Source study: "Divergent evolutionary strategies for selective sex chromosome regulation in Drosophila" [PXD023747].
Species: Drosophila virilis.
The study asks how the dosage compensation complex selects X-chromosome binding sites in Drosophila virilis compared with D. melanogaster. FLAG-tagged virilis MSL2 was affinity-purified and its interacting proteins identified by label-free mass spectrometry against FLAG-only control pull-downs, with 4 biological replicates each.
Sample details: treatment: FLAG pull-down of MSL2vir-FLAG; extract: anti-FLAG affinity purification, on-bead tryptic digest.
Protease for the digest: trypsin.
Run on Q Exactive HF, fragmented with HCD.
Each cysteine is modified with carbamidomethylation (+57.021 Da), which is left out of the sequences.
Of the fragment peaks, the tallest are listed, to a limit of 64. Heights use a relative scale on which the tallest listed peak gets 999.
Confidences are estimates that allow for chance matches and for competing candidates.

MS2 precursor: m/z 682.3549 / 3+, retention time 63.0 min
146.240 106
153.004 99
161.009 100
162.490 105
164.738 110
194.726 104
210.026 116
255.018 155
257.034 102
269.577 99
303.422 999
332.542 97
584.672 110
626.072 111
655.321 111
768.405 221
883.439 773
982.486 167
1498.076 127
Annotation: 655.321 [y5] | 768.405 [y6] | 883.439 [y7] | 982.486 [y8]
Best candidate: IAHGKVDVNEVDLFDAFR, 60%
Measured neutral mass: 2044.043 Da